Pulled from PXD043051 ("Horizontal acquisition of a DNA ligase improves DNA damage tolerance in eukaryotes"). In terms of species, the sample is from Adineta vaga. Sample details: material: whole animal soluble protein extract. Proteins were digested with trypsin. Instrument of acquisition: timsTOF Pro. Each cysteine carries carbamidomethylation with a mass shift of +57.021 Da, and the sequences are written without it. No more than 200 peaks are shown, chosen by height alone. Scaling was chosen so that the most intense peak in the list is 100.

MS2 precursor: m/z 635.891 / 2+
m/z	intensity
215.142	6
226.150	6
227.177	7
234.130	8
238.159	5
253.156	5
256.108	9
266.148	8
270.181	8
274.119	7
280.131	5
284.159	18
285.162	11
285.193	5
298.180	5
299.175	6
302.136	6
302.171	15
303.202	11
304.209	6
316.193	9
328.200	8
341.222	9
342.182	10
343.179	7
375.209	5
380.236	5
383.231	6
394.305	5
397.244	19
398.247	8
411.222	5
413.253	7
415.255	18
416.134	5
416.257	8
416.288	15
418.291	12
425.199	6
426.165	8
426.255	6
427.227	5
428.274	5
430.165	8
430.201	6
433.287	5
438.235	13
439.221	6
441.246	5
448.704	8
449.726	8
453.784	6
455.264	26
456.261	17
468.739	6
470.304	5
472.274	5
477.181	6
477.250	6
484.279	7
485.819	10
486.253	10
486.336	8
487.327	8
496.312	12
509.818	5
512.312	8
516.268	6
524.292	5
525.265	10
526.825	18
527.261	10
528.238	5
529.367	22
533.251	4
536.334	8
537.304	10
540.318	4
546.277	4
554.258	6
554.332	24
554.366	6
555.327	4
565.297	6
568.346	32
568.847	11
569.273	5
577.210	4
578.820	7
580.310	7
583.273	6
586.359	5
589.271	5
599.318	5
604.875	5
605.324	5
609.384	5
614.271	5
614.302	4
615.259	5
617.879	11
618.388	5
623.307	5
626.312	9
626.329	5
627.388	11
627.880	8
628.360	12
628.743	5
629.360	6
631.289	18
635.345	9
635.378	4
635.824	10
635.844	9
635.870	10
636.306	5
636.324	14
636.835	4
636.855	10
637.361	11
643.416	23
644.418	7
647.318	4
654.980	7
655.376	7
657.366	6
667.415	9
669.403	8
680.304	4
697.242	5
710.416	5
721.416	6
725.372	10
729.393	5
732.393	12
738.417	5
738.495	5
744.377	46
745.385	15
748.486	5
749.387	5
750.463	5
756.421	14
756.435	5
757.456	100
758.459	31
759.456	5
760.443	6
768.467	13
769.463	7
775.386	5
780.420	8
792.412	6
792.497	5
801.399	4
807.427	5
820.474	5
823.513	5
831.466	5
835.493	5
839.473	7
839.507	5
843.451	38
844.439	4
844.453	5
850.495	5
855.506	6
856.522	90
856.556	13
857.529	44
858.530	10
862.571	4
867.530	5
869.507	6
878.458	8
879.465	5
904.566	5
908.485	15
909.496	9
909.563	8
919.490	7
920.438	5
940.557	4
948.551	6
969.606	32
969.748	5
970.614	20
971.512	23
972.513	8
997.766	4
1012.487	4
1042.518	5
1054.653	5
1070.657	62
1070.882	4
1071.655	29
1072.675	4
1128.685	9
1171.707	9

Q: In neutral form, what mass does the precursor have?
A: Evaluating 2 × (m/z − 1.00728) gives 1269.767 Da.

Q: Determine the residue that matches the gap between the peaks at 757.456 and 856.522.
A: Peak-to-peak difference 99.066; matches valine (V), residue mass 99.068.

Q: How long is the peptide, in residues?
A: Residues: 12.

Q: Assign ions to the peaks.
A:
270.18	internal-IVG
284.16	b3-H2O
285.19	y3-H2O
302.17	b3
303.20	y3
397.24	b4-H2O
398.25	b4-H2O+i
415.26	b4
416.26	b4+i
416.29	y4
441.25	internal-LVNN
496.31	b5-H2O
526.83	y10-H2O^2
529.37	y5
586.36	y11^2
628.36	b6
629.36	b6+i
643.42	y6
644.42	y6+i
725.37	b7-NH3
757.46	y7
758.46	y7+i
759.46	y7+2i
839.51	y8-NH3
855.51	b8
856.52	y8
857.53	y8+i
858.53	y8+2i
969.61	y9
970.61	y9+i
1070.66	y10
1071.66	y10+i
1171.71	y11

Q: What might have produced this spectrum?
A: VTTLVNNIIVGK [0.99]

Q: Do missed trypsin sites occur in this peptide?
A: Zero.